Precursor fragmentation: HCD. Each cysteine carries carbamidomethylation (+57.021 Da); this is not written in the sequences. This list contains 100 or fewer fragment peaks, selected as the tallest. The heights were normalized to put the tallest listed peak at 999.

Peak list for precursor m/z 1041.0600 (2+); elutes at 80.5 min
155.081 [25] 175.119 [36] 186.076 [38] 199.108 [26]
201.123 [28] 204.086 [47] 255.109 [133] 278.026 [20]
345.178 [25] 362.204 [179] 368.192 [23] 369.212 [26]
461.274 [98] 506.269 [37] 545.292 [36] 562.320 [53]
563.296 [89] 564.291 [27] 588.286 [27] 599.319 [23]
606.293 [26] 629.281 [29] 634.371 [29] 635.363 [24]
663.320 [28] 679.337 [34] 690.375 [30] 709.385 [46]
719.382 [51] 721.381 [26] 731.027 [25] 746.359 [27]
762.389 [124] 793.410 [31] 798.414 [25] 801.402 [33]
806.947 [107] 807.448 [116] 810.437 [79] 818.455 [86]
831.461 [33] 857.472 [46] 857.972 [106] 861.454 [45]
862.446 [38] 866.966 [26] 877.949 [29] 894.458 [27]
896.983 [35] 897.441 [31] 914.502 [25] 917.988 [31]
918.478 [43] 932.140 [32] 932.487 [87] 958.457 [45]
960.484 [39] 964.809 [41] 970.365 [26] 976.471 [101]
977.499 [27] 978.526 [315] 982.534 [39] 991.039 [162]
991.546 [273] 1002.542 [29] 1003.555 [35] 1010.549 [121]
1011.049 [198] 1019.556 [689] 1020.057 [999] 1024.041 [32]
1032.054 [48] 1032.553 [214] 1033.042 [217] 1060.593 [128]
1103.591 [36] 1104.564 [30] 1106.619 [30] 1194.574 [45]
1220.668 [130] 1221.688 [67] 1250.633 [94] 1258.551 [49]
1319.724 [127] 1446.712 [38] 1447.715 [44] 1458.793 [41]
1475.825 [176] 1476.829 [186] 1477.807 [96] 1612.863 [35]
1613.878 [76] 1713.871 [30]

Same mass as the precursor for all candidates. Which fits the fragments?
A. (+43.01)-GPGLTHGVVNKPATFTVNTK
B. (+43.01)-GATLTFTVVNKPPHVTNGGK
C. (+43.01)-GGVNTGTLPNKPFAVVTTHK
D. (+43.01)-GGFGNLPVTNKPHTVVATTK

Option A: (+43.01)-GPGLTHGVVNKPATFTVNTK.

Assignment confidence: near certain
Annotation: 362.204 y3 | 461.274 y4 | 562.320 y5 | 709.385 y6 | 810.437 y7 | 978.526 y9 | 1106.619 y10 | 1220.668 y11 | 1319.724 y12 | 1475.825 y14 | 1612.863 y15 | 806.947 y15²⁺ | 857.472 y16²⁺ | 991.039 y19²⁺ | 255.109 b3 | 368.192 b4 | 606.293 b6 | 663.320 b7 | 762.389 b8 | 861.454 b9 | 1103.591 b11 | 345.178 y3-NH3 | 545.292 y5-NH3 | 793.410 y7-NH3 | 1458.793 y14-NH3 | 982.534 y19-NH3²⁺ | 588.286 b6-H2O | 958.457 b10-NH3 | 1032.054 p-H2O²⁺ | 1032.553 p-NH3²⁺ | 369.212 internal-PGLT | 506.269 internal-PGLTH | 563.296 internal-PGLTHG | 807.448 y15²⁺ M+1 | 991.546 y19²⁺ M+1 | 1476.829 y14 M+1